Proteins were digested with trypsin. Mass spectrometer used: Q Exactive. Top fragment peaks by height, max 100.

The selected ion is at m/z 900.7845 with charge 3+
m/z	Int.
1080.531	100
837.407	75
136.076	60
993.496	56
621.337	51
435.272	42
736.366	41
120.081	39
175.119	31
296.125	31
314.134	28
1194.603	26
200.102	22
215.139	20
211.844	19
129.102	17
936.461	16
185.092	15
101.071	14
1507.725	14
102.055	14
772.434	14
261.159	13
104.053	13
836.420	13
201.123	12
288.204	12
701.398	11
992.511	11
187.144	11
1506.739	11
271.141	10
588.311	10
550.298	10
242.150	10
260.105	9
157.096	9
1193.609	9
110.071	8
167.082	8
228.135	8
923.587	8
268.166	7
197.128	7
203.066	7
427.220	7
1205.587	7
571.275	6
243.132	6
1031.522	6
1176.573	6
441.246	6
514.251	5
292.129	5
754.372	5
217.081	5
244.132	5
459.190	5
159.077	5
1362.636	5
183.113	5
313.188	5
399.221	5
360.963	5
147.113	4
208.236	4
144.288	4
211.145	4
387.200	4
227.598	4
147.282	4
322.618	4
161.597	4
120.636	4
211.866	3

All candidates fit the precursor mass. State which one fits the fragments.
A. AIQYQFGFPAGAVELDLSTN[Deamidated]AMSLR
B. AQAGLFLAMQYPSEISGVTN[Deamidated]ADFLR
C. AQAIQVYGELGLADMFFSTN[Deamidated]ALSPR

(B)
Number of matched b and y ions: 5 for A, 21 for B and 4 for C.

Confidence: confident, 99%
Assignments: 175.12: y1, 288.20: y2, 435.27: y3, 550.30: y4, 621.34: y5, 736.37: y6, 837.41: y7, 936.46: y8, 993.50: y9, 1080.53: y10, 1193.61: y11, 1506.74: y14, 200.10: b2, 271.14: b3, 441.25: b5, 588.31: b6, 701.40: b7, 772.43: b8, 1031.52: b10, 1194.60: b11, 1507.73: b14, 1176.57: b11-H2O, 129.10: int GV-CO, 157.10: int GV, 167.08: int PS-H2O, 183.11: int IS-H2O, 185.09: int PS, 201.12: int IS, 215.14: int EI-CO, 217.08: int SE, 242.15: int AGL, 243.13: int EI, 260.11: int MQ, 261.16: int LF, 292.13: int QY, 296.13: int PSE-H2O, 314.13: int PSE, 427.22: int PSEI, 514.25: int PSEIS, 571.28: int PSEISG, 101.07: Q immonium, 102.06: E immonium, 104.05: M immonium, 120.08: F immonium, 136.08: Y immonium